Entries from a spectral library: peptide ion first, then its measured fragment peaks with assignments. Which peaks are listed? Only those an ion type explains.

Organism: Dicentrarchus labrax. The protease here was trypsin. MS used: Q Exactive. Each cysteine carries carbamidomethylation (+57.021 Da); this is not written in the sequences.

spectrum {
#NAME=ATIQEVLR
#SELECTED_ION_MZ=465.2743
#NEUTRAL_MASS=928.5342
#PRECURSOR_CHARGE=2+
"M/Z","abundance","ion"
"72.081","5","imm. V"
"74.061","6","imm. T"
"84.045","7","imm. E-H2O"
"86.097","100","imm. L/I"
"101.071","6","imm. Q"
"145.097","15","a2+"
"155.081","4","b2-H2O+"
"158.092","2","y1-NH3+"
"173.092","13","b2+"
"175.119","16","y1+"
"187.144","16","internal TI-CO"
"197.128","4","internal TI-H2O"
"215.139","3","internal TI"
"242.150","6","internal IQ"
"258.108","2","internal QE"
"268.165","7","b3-H2O+"
"271.176","3","y2-NH3+"
"288.202","8","y2+"
"313.684","5","y5-H2O++"
"322.689","1","y5++"
"357.176","1","internal QEV"
"371.192","1","internal IQE"
"379.231","2","y6++"
"387.271","9","y3+"
"498.303","1","y4-H2O+"
"516.313","25","y4+"
"626.361","2","y5-H2O+"
"627.344","7","y5-NH3+"
"644.371","29","y5+"
"757.455","9","y6+"
}
Confidence: near certain

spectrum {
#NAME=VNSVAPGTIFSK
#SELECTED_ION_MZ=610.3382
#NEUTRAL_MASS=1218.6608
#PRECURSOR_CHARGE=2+
"M/Z","abundance","ion"
"86.097","100","imm. L/I"
"87.056","6","imm. N"
"101.108","5","imm. K"
"120.081","19","imm. F"
"129.102","45","y1-H2O+"
"130.086","7","y1-NH3+"
"141.102","6","internal AP-CO"
"147.113","17","y1+"
"159.113","5","internal SV-CO"
"169.097","17","internal AP"
"171.113","6","internal VA"
"184.072","5","internal NS-H2O"
"186.124","10","a2+"
"187.108","9","internal SV"
"197.092","20","b2-NH3+"
"202.082","10","internal NS"
"214.119","49","b2+"
"234.144","8","y2+"
"238.119","14","internal PGT-H2O"
"240.134","7","internal SVA-H2O"
"256.129","15","internal PGT"
"258.145","10","internal SVA"
"283.140","51","b3-H2O+"
"284.124","8","b3-NH3+"
"301.151","30","b3+"
"355.196","19","internal SVAP"
"369.212","7","internal PGTI"
"372.188","6","internal NSVA"
"375.213","9","y7++"
"381.212","19","y3+"
"382.210","10","b4-H2O+"
"494.299","6","y4+"
"516.285","11","internal PGTIF"
"603.313","6","internal PGTIFS"
"652.365","10","y6+"
"731.405","9","y7-H2O+"
"749.418","93","y7+"
"820.456","56","y8+"
"919.522","10","y9+"
"1006.558","16","y10+"
}
Confidence: near certain

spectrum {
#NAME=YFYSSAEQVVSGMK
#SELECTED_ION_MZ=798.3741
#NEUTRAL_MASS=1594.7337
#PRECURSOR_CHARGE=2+
"M/Z","abundance","ion"
"120.081","42","imm. F"
"129.102","7","y1-H2O+"
"130.086","3","y1-NH3+"
"136.076","100","imm. Y"
"147.113","7","y1+"
"159.077","2","internal SA"
"201.087","2","internal AE"
"223.108","5","internal YS-CO"
"228.134","2","internal QV"
"233.092","2","internal YS-H2O"
"251.103","6","internal YS"
"258.109","2","internal EQ"
"278.154","2","y2+"
"283.144","93","a2+"
"311.139","36","b2+"
"327.203","2","internal QVV"
"329.146","3","internal AEQ"
"335.175","8","y3+"
"339.167","3","internal EQV-H2O"
"357.177","2","internal EQV"
"375.151","1","internal SSAE"
"380.161","3","internal FYS-H2O"
"398.170","3","internal FYS"
"416.179","2","internal SAEQ"
"422.206","25","y4+"
"428.215","1","internal AEQV"
"474.203","3","b3+"
"521.275","18","y5+"
"620.343","11","y6+"
"701.290","1","b6-H2O+"
"731.377","4","y7-NH3+"
"748.402","10","y7+"
"859.435","2","y8-H2O+"
"877.443","13","y8+"
"948.482","13","y9+"
"1017.504","2","y10-H2O+"
"1035.513","18","y10+"
"1104.538","3","y11-H2O+"
"1122.545","29","y11+"
"1267.609","2","y12-H2O+"
"1285.609","23","y12+"
"1432.678","1","y13+"
"1433.691","2","y13+ isotope"
}
Confidence: near certain

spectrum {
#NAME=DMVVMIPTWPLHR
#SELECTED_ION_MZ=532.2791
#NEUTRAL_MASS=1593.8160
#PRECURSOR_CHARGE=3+
"M/Z","abundance","ion"
"110.071","5","imm. H"
"112.087","2","imm. R-NH3"
"158.092","2","y1-NH3+"
"159.092","30","imm. W"
"171.113","11","internal PT-CO"
"171.149","12","internal VV-CO"
"175.119","17","y1+"
"181.097","4","internal PT-H2O"
"199.108","11","internal PT"
"199.144","29","internal VV"
"203.121","22","internal MV-CO"
"217.137","18","internal MI-CO"
"219.080","85","a2+"
"229.064","1","b2-H2O+"
"231.116","29","internal MV"
"245.132","2","internal MI"
"247.074","61","b2+"
"261.661","3","y4++"
"295.151","3","y2-NH3+"
"312.177","4","y2+"
"330.184","18","internal MVV"
"344.201","3","internal VMI"
"346.143","17","b3+"
"354.701","3","y5++"
"367.176","6","internal PTW-H2O"
"385.187","3","internal PTW"
"425.262","4","y3+"
"445.212","4","b4+"
"453.750","21","y7++"
"505.288","7","y4-NH3+"
"522.315","60","y4+"
"576.253","3","b5+"
"708.393","24","y5+"
"732.379","2","internal PTWPLH"
"809.443","16","y6+"
"888.483","7","y7-H2O+"
"906.494","100","y7+"
"1019.581","4","y8+"
"1020.579","5","y8+ isotope"
"1150.612","4","y9+"
"1151.621","4","y9+ isotope"
}
Confidence: near certain

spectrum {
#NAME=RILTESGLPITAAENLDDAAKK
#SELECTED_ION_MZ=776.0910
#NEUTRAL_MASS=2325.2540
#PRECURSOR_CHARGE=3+
"M/Z","abundance","ion"
"173.092","5","internal TA"
"183.076","4","internal AE-H2O"
"183.149","19","internal LP-CO"
"197.128","5","internal LT-H2O"
"200.139","3","internal AK"
"201.087","3","internal AE"
"201.123","5","internal LD-CO"
"211.144","12","internal LP"
"215.139","3","internal LT"
"228.135","2","internal NL"
"229.118","5","internal LD"
"268.165","3","internal GLP"
"272.126","2","internal AAE"
"275.208","3","y2+"
"294.181","23","internal PIT-H2O"
"312.192","16","internal PIT"
"315.129","3","internal AEN"
"346.245","3","y3+"
"383.228","4","internal PITA"
"383.276","3","b3+"
"417.282","9","y4+"
"484.280","6","b9++"
"532.308","6","y5+"
"537.774","4","y10++"
"613.365","4","b5+"
"647.335","8","y6+"
"728.885","6","y14++"
"740.399","3","b7-NH3+"
"757.419","45","b7+"
"760.418","8","y7+"
"842.509","38","a8+"
"852.491","5","b8-H2O+"
"870.504","100","b8+"
"874.463","13","y8+"
"1003.505","17","y9+"
"1052.644","10","a10+"
"1074.543","23","y10+"
"1080.640","13","b10+"
"1128.546","3","y11-NH3+"
"1145.576","20","y11+"
"1181.692","3","b11+"
"1246.625","24","y12+"
"1252.724","4","b12+"
"1359.709","4","y13+"
"1456.761","8","y14+"
}
Confidence: near certain